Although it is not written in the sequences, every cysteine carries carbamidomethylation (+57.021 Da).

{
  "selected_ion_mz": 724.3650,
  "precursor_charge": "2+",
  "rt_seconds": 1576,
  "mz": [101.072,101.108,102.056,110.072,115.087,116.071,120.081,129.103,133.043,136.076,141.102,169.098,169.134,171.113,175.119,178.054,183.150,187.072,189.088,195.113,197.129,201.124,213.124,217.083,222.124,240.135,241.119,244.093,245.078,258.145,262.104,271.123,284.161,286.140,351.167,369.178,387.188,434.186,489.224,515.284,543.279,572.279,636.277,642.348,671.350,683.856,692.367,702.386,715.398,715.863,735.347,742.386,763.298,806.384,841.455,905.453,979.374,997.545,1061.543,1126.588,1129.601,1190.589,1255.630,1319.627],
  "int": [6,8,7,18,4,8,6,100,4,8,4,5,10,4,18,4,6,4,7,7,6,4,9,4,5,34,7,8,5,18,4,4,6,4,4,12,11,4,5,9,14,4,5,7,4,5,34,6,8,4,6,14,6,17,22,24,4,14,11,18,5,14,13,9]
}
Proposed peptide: KEEGVVAVRAM(+15.99)QD
Confidence: 99%
Bonds covered: 8 of 12
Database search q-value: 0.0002
Protein: Eukaryotic translation initiation factor 5A (A0A1I8HX51)
Precursor neutral mass: 1446.715 Da
Labelled peaks: 262.104 y2, 636.277 y5, 735.347 y6, 806.384 y7, 905.453 y8, 1061.543 y10, 1190.589 y11, 1319.627 y12, 258.145 b2, 387.188 b3, 543.279 b5, 642.348 b6, 244.093 y2-H2O, 245.078 y2-NH3, 572.279 y5-CH4SO, 671.350 y6-CH4SO, 742.386 y7-CH4SO, 841.455 y8-CH4SO, 997.545 y10-CH4SO, 1126.588 y11-CH4SO, 1255.630 y12-CH4SO, 240.135 b2-H2O, 241.119 b2-NH3, 369.178 b3-H2O, 101.108 a1, 515.284 a5, 692.367 precursor-CH4SO^2, 286.140 internal-EGV, 101.072 Imm-Q, 102.056 Imm-E

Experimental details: Derived from Macrostomum lignano. Experimental condition: strain: DV1; material: tail tissue; extract: deglycosylated. The proteins underwent Lys-N digestion. Tandem mass spectra were obtained on Q Exactive by means of HCD fragmentation.